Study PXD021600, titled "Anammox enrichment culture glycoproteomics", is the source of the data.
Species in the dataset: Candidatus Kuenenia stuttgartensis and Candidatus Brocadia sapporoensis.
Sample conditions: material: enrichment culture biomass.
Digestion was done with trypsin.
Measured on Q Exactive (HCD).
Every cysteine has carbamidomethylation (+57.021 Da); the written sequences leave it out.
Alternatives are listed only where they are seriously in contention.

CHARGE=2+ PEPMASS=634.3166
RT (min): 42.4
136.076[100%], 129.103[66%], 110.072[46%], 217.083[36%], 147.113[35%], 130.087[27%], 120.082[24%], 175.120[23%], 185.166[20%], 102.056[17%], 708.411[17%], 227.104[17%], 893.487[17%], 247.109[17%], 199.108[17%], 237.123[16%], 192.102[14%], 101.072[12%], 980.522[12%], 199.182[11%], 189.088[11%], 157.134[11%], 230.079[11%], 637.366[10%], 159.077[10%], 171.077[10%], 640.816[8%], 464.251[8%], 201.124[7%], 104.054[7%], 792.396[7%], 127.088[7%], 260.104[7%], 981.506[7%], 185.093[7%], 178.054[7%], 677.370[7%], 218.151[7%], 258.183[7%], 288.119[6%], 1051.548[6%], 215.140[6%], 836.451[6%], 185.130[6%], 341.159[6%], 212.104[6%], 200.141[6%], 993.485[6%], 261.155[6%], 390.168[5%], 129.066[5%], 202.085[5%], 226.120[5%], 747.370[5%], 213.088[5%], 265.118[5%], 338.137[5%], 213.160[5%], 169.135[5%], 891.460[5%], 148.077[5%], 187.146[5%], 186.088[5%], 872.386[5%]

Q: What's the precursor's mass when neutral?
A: 1266.619 Da. Working: subtract the proton mass 1.00728 from the m/z, then multiply by 2.

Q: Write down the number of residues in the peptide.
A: Length: 12 residues.

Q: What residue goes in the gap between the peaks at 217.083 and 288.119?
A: gap=71.036; residue=alanine (A); residue mass=71.037

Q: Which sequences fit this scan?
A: TDASGQATFTIR
P(correct): 90%

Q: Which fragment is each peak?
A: imm Q 101.072, imm F 120.082, y1 175.120, a2 189.088, b2 217.083, b3 288.119, y5 637.366, y6 708.411, y7 836.451, y8 893.487, y9 980.522, y10 1051.548

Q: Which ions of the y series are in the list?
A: y1, y5, y6, y7, y8, y9 and y10.

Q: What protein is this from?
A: Peptidase metallopeptidase domain-containing protein (KsCSTR_48630, A0A6G7GXA2, Kuenenia stuttgartiensis), residues 380 to 391 (other genes whose proteins hold it: 2).